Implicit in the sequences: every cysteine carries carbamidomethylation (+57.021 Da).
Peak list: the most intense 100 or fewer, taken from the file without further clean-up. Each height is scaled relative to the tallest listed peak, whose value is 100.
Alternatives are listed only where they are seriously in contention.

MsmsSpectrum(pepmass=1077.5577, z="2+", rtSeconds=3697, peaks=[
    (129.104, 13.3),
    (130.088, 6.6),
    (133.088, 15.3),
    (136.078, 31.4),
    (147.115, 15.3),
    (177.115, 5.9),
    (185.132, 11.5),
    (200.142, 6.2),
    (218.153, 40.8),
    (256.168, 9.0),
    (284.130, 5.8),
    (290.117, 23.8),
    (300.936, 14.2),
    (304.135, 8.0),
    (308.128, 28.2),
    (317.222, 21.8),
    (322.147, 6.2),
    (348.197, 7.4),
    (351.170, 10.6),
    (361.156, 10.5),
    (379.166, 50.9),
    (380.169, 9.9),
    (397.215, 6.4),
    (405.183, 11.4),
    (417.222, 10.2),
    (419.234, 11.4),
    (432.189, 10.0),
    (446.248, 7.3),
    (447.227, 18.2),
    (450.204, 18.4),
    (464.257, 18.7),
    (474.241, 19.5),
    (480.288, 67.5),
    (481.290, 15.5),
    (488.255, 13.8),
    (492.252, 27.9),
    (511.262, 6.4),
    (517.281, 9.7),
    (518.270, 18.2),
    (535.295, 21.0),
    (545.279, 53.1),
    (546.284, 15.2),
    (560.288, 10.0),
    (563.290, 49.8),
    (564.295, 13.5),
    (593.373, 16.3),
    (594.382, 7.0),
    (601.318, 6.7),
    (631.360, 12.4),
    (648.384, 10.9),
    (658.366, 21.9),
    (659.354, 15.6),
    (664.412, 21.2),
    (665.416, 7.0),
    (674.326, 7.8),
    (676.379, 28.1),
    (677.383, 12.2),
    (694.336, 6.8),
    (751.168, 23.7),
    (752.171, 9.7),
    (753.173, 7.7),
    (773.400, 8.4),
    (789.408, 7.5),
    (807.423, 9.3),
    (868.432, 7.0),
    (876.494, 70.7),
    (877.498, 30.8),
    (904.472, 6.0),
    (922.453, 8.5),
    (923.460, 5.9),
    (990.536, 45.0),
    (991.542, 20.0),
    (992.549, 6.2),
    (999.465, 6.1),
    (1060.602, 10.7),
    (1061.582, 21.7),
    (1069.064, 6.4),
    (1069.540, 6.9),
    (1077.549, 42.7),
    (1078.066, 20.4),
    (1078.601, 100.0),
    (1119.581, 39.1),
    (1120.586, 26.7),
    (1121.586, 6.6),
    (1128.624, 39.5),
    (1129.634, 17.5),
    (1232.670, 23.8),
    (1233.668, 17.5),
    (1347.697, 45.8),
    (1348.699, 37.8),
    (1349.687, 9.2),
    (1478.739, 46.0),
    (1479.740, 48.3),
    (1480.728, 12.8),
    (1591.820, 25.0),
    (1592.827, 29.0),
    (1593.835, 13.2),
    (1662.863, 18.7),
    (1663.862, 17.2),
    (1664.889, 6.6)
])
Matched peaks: 129.104 -> y1-H2O, 130.088 -> y1-NH3, 136.078 -> imm(Y), 147.115 -> y1, 185.132 -> internal AL, 200.142 -> y2-H2O, 218.153 -> y2, 256.168 -> internal ALA, 284.130 -> internal PDA, 290.117 -> b3-H2O, 304.135 -> internal SYA-H2O, 308.128 -> b3, 317.222 -> y3, 322.147 -> internal SYA, 348.197 -> internal YAL, 351.170 -> a4, 361.156 -> b4-H2O, 379.166 -> b4, 380.169 -> b4 isotope, 397.215 -> internal PDAI, 419.234 -> internal YALA, 464.257 -> a5, 474.241 -> b5-H2O, 480.288 -> y4, 481.290 -> y4 isotope, 492.252 -> b5, 535.295 -> a6, 545.279 -> b6-H2O, 546.284 -> b6-H2O isotope, 563.290 -> b6, 564.295 -> b6 isotope, 593.373 -> y5, 594.382 -> y5 isotope, 648.384 -> a7, 658.366 -> b7-H2O, 664.412 -> y6, 665.416 -> y6 isotope, 676.379 -> b7, 677.383 -> b7 isotope, 789.408 -> b8-H2O, 807.423 -> b8, 876.494 -> y8, 877.498 -> y8 isotope, 922.453 -> b9, 923.460 -> b9 isotope, 990.536 -> y9, 991.542 -> y9 isotope, 992.549 -> y9 2nd isotope, 1119.581 -> y10, 1120.586 -> y10 isotope, 1121.586 -> y10 2nd isotope, 1232.670 -> y11, 1233.668 -> y11 isotope, 1347.697 -> y12, 1348.699 -> y12 isotope, 1478.739 -> y13, 1479.740 -> y13 isotope, 1591.820 -> y14, 1592.827 -> y14 isotope, 1593.835 -> y14 2nd isotope, 1662.863 -> y15, 1663.862 -> y15 isotope
Peptide candidates:
- GSYALALMDLENPDAIYVAK - high, 99%
Chemical formula: C97H152N22O31S; Organism: Carnobacterium maltaromaticum; Neutral mass: 2153.101 Da; Order not shown by the fragments: G1-Y3, P13-D14

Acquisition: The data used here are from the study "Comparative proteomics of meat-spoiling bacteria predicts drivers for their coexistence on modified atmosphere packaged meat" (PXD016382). The sample: material: bacterial cells; medium: meat simulation medium; time: exponential growth phase. Protease for the digest: trypsin. Note that the data were acquired on Q Exactive HF-X with HCD fragmentation.